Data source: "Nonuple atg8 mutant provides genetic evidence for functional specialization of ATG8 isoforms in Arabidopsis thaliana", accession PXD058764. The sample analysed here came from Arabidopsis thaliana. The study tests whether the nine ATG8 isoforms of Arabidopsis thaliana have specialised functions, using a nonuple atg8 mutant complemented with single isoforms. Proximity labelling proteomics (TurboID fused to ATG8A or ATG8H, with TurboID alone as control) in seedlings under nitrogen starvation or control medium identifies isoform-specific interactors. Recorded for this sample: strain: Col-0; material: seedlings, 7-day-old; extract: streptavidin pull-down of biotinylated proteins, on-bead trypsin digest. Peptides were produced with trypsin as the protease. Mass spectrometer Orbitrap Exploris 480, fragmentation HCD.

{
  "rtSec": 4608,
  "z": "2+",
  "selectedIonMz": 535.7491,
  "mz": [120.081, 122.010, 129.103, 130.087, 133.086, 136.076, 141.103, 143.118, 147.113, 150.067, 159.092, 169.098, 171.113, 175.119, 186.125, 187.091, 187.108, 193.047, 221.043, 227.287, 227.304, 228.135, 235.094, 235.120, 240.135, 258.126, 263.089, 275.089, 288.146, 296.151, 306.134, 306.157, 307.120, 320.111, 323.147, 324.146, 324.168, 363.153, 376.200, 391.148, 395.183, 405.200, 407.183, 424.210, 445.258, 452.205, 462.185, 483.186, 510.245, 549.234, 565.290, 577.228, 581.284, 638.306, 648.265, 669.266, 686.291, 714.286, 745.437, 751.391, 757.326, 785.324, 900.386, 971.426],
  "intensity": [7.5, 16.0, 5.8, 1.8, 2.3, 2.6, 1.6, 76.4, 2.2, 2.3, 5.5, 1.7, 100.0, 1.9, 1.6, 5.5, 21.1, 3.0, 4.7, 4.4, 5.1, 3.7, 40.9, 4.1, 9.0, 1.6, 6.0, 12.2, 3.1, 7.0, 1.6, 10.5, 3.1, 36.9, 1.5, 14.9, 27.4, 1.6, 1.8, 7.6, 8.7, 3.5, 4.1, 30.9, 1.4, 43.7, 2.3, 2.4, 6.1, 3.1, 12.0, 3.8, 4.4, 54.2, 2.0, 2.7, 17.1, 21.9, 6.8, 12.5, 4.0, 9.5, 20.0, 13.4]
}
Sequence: VAC[+45.9877]IGAWHPA
Probability: 99%
Chemical formula: C48H71N13O11S2
Explained intensity: 70%
Backbone bonds with an ion: 8 of 9
Precursor neutral mass: 1069.484 Da
Cleavage: one end was not made by the enzyme
Residues the ladder does not order: P9-A10
Fragment annotation: 171.113 b2, 143.118 a2, 638.306 y6, 452.205 internal GAWH, 235.094 internal C[+45.9877]I-CO, 320.111 b3, 324.168 y3, 187.108 y2, 900.386 y8, 324.146 internal WH, 971.426 y9, 751.391 y7, 306.157 y3-H2O, 395.183 internal AWH, 391.148 internal AC[+45.9877]IG, 296.151 internal WH-CO, 510.245 y4, 263.089 internal C[+45.9877]I, 159.092 imm(W), 221.043 internal AC[+45.9877], 581.284 y5, 235.120 internal HP, 193.047 internal AC[+45.9877]-CO, 376.200 y7²⁺, 169.098 y2-H2O, 258.126 internal AW